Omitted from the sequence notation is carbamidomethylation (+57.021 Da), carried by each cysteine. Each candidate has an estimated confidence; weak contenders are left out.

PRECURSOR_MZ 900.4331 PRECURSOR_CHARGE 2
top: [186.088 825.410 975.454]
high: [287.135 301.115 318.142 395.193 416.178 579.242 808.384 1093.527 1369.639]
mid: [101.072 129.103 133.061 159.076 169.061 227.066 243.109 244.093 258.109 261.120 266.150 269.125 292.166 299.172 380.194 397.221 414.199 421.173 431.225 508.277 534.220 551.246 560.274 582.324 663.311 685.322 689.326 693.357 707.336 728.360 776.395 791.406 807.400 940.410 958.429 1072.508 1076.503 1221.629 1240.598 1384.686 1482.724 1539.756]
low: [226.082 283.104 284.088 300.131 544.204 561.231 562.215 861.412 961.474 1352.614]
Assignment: TGQEYKPGNPPAEIGQN 0.99
PTMs: none
Chemical formula: C77H118N22O28
Precursor mass error: +1.7 ppm
From protein: Bifunctional glutamate/proline--tRNA ligase (EPRS1, P07814)
Species: Homo sapiens
Precursor neutral mass: 1798.852 Da
Stretches of unproven order: T1-G2, P7-G8, P11-A12
Assigned peaks:
101.07: Imm-Q
133.06: y1+
159.08: b2+
186.09: internal-GQ
243.11: y2-H2O+
244.09: y2-NH3+
258.11: internal-QE
261.12: y2+
266.15: internal-PPA
269.13: b3-H2O+
287.14: b3+
292.17: internal-YK
299.17: internal-IGQ
300.13: y3-H2O+
301.12: y3-NH3+
318.14: y3+
380.19: internal-NPPA
395.19: internal-PPAE
397.22: internal-KPGN
414.20: y4-NH3+
416.18: b4+
421.17: internal-QEY
431.23: y4+
508.28: internal-PPAEI
551.25: a5+
561.23: b5-H2O+
562.22: b5-NH3+
579.24: b5+
685.32: b13++
689.33: b6-H2O+
707.34: b6+
728.36: y7+
807.40: y8-H2O+
808.38: y8-NH3+
825.41: y8+
861.41: b8+
958.43: b9-NH3+
975.45: b9+
1072.51: b10+
1076.50: y11-NH3+
1093.53: y11+
1221.63: y12+
1240.60: b12+
1352.61: b13-NH3+
1369.64: b13+
1384.69: y13+
1482.72: b14+
1539.76: b15+

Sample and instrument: The analysed material came from Homo sapiens. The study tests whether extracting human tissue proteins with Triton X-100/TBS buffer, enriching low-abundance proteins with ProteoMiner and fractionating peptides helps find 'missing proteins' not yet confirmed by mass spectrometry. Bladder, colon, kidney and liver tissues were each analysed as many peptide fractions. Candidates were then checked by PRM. Conditions of this sample: material: bladder tissue; method: LC-MS/MS, Q Exactive HF. Fragment ions were generated by HCD.